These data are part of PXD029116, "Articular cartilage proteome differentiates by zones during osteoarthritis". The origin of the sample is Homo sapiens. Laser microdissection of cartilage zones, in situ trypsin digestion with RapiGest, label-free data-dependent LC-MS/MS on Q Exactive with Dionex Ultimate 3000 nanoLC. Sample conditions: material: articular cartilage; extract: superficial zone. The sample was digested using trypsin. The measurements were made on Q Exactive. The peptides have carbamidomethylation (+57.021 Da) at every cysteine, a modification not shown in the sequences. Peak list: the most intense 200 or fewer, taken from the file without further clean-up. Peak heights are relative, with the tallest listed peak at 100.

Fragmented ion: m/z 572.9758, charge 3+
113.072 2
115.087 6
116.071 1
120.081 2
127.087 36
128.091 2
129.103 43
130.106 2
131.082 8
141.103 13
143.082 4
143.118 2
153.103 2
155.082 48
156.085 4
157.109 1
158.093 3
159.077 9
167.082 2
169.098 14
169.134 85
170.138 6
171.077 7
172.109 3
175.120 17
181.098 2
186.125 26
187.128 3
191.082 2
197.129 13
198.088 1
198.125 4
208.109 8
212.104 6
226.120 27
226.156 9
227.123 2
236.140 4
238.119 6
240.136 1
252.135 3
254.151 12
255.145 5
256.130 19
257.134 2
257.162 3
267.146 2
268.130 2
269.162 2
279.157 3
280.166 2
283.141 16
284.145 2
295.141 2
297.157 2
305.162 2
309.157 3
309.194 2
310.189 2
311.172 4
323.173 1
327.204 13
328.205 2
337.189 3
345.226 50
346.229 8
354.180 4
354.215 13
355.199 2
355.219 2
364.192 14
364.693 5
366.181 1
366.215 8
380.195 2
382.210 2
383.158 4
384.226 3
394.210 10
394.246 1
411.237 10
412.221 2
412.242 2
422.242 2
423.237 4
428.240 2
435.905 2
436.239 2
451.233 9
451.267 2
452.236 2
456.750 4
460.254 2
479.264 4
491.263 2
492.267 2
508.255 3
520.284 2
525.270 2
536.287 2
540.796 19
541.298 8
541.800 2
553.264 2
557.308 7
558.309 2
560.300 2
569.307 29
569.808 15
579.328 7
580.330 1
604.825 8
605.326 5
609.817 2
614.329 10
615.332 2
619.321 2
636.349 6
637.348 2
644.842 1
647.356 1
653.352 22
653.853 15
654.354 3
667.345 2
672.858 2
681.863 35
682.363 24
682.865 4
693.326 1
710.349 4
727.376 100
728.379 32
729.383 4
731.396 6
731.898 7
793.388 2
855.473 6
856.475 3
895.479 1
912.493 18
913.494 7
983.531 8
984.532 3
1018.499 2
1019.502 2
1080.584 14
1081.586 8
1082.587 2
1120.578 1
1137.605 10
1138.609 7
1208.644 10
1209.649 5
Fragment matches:
175.120: y1
345.226: y3
460.254: y4
557.308: y5
279.157: y5^2
614.329: y6
727.376: y7
364.192: y7^2
855.473: y8
428.240: y8^2
912.493: y9
456.750: y9^2
983.531: y10
1080.584: y11
540.796: y11^2
1137.605: y12
569.307: y12^2
1208.644: y13
604.825: y13^2
653.352: y14^2
681.863: y15^2
731.396: y16^2
520.284: y17^3
159.077: b2
256.130: b3
355.199: b4
412.221: b5
157.109: y1-H2O
158.093: y1-NH3
710.349: y7-NH3
1120.578: y12-NH3
560.300: y12-H2O^2
644.842: y14-NH3^2
672.858: y15-H2O^2
238.119: b3-H2O
337.189: b4-H2O
394.210: b5-H2O
491.263: b6-H2O
619.321: b8-H2O
131.082: a2
327.204: a4
384.226: a5
127.087: internal GP-CO
141.103: internal PA-CO
143.082: internal P[Oxidation]G-CO
155.082: internal GP
169.098: internal PA
169.134: internal PV-CO
171.077: internal P[Oxidation]G
186.125: internal GK
197.129: internal PV
226.120: internal GPA
254.151: internal GPV
257.162: internal AGK
268.130: internal P[Oxidation]GP
283.141: internal GPAG
297.157: internal AGPA
311.172: internal GPVG
323.173: internal PAGP
354.215: internal PAGK
383.158: internal P[Oxidation]GPD
422.242: internal PVGPA
451.233: internal PAGPAG
479.264: internal PVGPAG
553.264: internal P[Oxidation]GPDGL
128.091: internal GP-CO 13C
156.085: internal GP 13C
170.138: internal PV-CO 13C
187.128: internal GK 13C
227.123: internal GPA 13C
257.134: b3 13C
284.145: internal GPAG 13C
328.205: a4 13C
346.229: y3 13C
355.219: internal PAGK 13C
364.693: y7^2 13C
452.236: internal PAGPAG 13C
541.298: y11^2 13C
541.800: y11^2 13C2
558.309: y5 13C
569.808: y12^2 13C
605.326: y13^2 13C
615.332: y6 13C
653.853: y14^2 13C
654.354: y14^2 13C2
682.363: y15^2 13C
682.865: y15^2 13C2
728.379: y7 13C
729.383: y7 13C2
731.898: y16^2 13C
856.475: y8 13C
913.494: y9 13C
984.532: y10 13C
1081.586: y11 13C
1082.587: y11 13C2
1138.609: y12 13C
1209.649: y13 13C
Putative peptide: TGPVGPAGPAGKP[Oxidation]GPDGLR
Probability correct: 0.90
Molecular formula: C74H121N23O24
Intensity explained: 84%
Bonds covered: 16 of 18